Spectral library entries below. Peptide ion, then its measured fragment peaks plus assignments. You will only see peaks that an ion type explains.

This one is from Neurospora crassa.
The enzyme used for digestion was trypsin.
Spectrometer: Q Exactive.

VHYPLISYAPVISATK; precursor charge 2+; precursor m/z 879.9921
-----
1359.786 [13] = y_13
1149.650 [4] = y_11
1036.568 [9] = y_10
949.531 [3] = y_9
786.472 [9] = y_8
715.434 [27] = y_7
697.423 [2] = y_7-H2O
645.361 [6] = internal-PLISYA
574.322 [3] = internal-PLISY
519.315 [6] = y_5
487.289 [2] = internal-YPLI
468.278 [3] = internal-PVISA
411.260 [2] = internal-PLIS
406.229 [10] = y_4
400.197 [72] = b_3
397.244 [2] = internal-PVIS
388.218 [2] = y_4-H2O
382.187 [7] = b_3-H2O
374.208 [5] = internal-YPL
324.227 [6] = internal-PLI
319.198 [2] = y_3
310.213 [5] = internal-PVI
301.128 [7] = internal-HY
273.134 [7] = internal-HY-CO
261.124 [4] = internal-YP
248.160 [4] = y_2
237.134 [100] = b_2
233.128 [2] = internal-YP-CO
211.144 [12] = internal-PL
209.140 [9] = a_2
201.123 [3] = internal-IS
197.129 [6] = internal-PV
183.149 [7] = internal-PL-CO
169.133 [5] = internal-PV-CO
147.113 [6] = y_1
136.076 [7] = imm. Y
130.086 [3] = y_1-NH3
129.102 [6] = y_1-H2O
110.072 [20] = imm. H
-----
Confidence: confident, 99%

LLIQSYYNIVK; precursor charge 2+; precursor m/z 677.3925
-----
1127.619 [7] = y_9
1014.523 [12] = y_8
997.497 [15] = y_8-NH3
996.499 [3] = y_8-H2O
886.468 [27] = y_7
799.431 [7] = y_6
636.370 [11] = y_5
554.259 [3] = internal-YYNI
528.207 [11] = internal-SYYN
498.762 [7] = y_8-H2O++
473.309 [13] = y_4
456.280 [3] = y_4-NH3
441.176 [7] = internal-YYN
414.165 [5] = internal-SYY
391.199 [7] = internal-YNI
379.159 [3] = internal-QSY
359.264 [5] = y_3
340.258 [3] = b_3
329.182 [5] = internal-IQS
327.134 [4] = internal-YY
311.171 [3] = internal-IQS-H2O
278.113 [18] = internal-YN
251.102 [6] = internal-SY
246.181 [12] = y_2
242.150 [15] = internal-IQ
228.135 [6] = internal-NI
227.175 [72] = b_2
223.108 [4] = internal-SY-CO
216.098 [5] = internal-QS
200.139 [5] = internal-NI-CO
199.180 [100] = a_2
198.088 [3] = internal-QS-H2O
147.113 [16] = y_1
136.076 [26] = imm. Y
130.086 [7] = y_1-NH3
129.102 [11] = y_1-H2O
101.071 [9] = imm. Q
-----
Confidence: confident, 99%

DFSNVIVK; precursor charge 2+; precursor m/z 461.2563
-----
659.408 [22] = y_6
572.375 [3] = y_5
458.332 [3] = y_4
414.234 [13] = internal-SNVI
359.268 [9] = y_3
327.202 [3] = internal-NVI
301.151 [43] = internal-SNV
283.140 [2] = internal-SNV-H2O
263.103 [7] = b_2
246.181 [17] = y_2
245.092 [3] = b_2-H2O
235.108 [100] = a_2
228.171 [2] = y_2-H2O
214.118 [5] = internal-NV
213.160 [7] = internal-VI
202.082 [32] = internal-SN
186.124 [1] = internal-NV-CO
185.165 [15] = internal-VI-CO
147.113 [20] = y_1
130.086 [14] = y_1-NH3
129.102 [18] = y_1-H2O
120.081 [63] = imm. F
-----
Confidence: confident, 99%

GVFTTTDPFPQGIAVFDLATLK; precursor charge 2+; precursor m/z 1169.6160
-----
1616.874 [13] = y_15
1372.767 [34] = y_13
1147.656 [20] = y_11
977.553 [22] = y_9
906.518 [7] = y_8
807.451 [20] = y_7
678.381 [6] = y_13-NH3++
660.389 [13] = y_6
545.365 [6] = y_5
488.248 [13] = b_5-H2O
470.238 [9] = internal-PFPQ
447.222 [6] = internal-FDLA
433.209 [11] = internal-AVFD
432.283 [16] = y_4
419.178 [8] = internal-TTTD
405.212 [17] = b_4
396.224 [16] = internal-PQGI
387.201 [7] = b_4-H2O
361.243 [6] = y_3
304.166 [20] = b_3
283.141 [9] = internal-PQG
249.123 [22] = internal-FT
245.128 [14] = internal-PF
231.113 [9] = internal-FT-H2O
226.118 [17] = internal-PQ
221.128 [7] = internal-FT-CO
217.133 [18] = internal-PF-CO
213.087 [7] = internal-DP
203.103 [14] = internal-TT
185.128 [8] = internal-IA
185.092 [32] = internal-DP-CO
157.097 [15] = b_2
147.113 [15] = y_1
129.102 [20] = a_2
120.081 [100] = imm. F
-----
Confidence: confident, 99%